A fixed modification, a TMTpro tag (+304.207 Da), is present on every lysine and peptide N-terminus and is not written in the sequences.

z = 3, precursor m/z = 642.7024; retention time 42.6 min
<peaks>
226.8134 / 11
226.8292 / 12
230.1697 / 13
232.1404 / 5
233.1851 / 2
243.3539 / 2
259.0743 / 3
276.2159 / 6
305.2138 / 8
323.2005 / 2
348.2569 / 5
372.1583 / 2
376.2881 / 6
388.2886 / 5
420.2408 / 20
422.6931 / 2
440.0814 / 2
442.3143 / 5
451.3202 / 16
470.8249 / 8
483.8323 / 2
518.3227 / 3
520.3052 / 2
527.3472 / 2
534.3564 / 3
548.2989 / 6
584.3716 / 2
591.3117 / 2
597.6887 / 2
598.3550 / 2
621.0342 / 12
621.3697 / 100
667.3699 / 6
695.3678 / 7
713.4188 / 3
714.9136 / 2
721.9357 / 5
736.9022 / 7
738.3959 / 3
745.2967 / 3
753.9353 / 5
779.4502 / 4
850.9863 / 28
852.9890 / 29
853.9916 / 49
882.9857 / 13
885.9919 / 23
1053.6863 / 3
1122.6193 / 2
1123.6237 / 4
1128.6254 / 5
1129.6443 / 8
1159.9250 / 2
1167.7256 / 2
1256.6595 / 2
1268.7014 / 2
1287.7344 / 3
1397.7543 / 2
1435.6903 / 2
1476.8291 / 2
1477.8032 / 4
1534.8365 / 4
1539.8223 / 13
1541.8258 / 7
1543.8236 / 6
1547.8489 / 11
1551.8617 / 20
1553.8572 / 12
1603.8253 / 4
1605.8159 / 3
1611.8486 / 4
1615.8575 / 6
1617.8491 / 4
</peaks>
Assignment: DQFNSM(ox)KK - 90%
Modifications: oxidation on M6
Calculated monoisotopic mass: 1925.0862 Da
Explained intensity: 32%
Bonds covered: 5 of 7
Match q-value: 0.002
Stretches of unproven order: N4-M6
Peak labels: tag ion (305.2138) | b1 (420.2408) | y2^2 (442.3143) | y1 (451.3202) | a2 (520.3052) | b2 (548.2989) | prec-CH4SO^3 (621.3697) | a3 (667.3699) | b3 (695.3678) | y7-CH4SO^2 (721.9357) | b7^2 (738.3959) | y7^2 (753.9353) | y4-CH4SO (1053.6863) | y5-CH4SO (1167.7256)

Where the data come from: The proteins had been digested by trypsin. MS used: Orbitrap Fusion Lumos.